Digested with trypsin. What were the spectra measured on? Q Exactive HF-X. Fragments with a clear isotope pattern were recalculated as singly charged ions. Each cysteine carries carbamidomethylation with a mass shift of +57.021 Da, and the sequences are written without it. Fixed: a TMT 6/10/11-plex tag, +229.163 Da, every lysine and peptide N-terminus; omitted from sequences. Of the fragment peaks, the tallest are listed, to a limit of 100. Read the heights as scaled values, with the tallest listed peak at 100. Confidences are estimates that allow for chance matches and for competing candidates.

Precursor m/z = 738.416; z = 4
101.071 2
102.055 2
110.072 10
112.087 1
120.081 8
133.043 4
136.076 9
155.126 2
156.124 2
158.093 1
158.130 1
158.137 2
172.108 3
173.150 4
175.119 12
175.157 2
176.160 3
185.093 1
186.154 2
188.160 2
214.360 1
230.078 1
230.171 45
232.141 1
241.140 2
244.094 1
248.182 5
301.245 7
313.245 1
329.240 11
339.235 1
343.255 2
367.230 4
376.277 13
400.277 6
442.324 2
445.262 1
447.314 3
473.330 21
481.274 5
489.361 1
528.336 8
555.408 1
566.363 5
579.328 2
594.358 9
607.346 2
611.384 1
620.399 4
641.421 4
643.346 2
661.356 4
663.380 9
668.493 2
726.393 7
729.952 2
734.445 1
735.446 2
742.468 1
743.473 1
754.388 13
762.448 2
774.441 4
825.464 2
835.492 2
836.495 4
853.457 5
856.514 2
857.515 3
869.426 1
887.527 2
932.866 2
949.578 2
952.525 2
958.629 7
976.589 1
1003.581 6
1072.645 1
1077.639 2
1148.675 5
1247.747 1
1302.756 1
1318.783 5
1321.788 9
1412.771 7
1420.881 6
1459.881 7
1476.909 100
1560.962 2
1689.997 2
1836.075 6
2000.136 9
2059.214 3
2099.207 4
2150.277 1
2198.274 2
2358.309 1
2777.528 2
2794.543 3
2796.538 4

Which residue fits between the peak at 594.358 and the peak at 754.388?
The match is cysteine (C) with carbamidomethylation: gap 160.030, residue mass 160.031.

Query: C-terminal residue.
Arginine, i.e. R.

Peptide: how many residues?
18 residues.

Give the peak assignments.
{"175.119": "y1 +R", "958.629": "y6", "1836.075": "y11", "367.230": "b1 +H", "481.274": "b2 +N", "241.140": "b2²⁺", "594.358": "b3 +L", "754.388": "b4 +C", "853.457": "b5 +V", "952.525": "b6 +V", "158.093": "y1-NH3", "836.495": "y10-NH3²⁺", "339.235": "a1", "566.363": "a3", "726.393": "a4", "825.464": "a5", "102.055": "E immonium", "110.072": "H immonium", "112.087": "R-NH3 immonium", "120.081": "F immonium", "133.043": "C(cam) immonium", "136.076": "Y immonium", "230.171": "tag ion"}

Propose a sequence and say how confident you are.
HNLCVVYFEEKDLLKAER (prob. 0.99)

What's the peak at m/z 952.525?
The identity of the m/z 952.525 peak is b6: the first 6 residues (HNLCVV), charge 1+.

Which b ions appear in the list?
b1, b2, b3, b4, b5 and b6.

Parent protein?
Protein O-mannosyl-transferase TMTC3 (TMTC3, Q6ZXV5), residues 776 to 793.